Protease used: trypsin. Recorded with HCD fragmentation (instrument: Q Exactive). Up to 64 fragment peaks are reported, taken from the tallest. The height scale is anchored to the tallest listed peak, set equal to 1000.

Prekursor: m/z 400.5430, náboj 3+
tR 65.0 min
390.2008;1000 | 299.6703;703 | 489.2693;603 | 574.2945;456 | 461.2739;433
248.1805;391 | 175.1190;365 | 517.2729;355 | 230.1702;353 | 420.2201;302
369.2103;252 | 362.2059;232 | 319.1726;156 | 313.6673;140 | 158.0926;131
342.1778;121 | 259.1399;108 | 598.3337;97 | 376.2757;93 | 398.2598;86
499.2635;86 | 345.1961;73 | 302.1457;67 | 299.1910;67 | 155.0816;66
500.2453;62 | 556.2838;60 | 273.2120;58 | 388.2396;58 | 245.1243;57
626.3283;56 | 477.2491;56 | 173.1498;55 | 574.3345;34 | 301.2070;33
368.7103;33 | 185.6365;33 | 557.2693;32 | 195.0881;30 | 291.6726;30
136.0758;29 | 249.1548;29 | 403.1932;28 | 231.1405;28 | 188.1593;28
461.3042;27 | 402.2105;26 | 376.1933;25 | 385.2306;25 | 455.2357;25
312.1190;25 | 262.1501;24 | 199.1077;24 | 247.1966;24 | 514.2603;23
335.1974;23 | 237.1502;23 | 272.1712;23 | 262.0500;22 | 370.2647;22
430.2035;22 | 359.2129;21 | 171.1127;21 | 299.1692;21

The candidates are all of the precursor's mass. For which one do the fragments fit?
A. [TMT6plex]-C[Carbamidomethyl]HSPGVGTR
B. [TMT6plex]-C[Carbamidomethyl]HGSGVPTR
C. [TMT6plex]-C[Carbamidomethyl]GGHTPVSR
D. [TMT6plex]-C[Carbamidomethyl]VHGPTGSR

D, namely [TMT6plex]-C[Carbamidomethyl]VHGPTGSR.

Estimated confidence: 0.99
Peak labels: {"155.0816": "int. GP", "158.0926": "y1-NH3", "171.1127": "int. PT-CO", "175.1190": "y1", "195.0881": "int. HG", "199.1077": "int. PT", "230.1702": "whole tag", "245.1243": "y2-NH3", "259.1399": "y5(2+)", "262.1501": "y2", "302.1457": "y3-NH3", "313.6673": "b3(2+)", "319.1726": "y3", "342.1778": "b4(2+)", "362.2059": "a1", "390.2008": "b1", "402.2105": "y4-H2O", "403.1932": "y4-NH3", "420.2201": "y4", "461.2739": "a2", "489.2693": "b2", "499.2635": "y5-H2O", "500.2453": "y5-NH3", "517.2729": "y5", "556.2838": "y6-H2O", "557.2693": "y6-NH3", "574.2945": "y6", "598.3337": "a3", "626.3283": "b3"}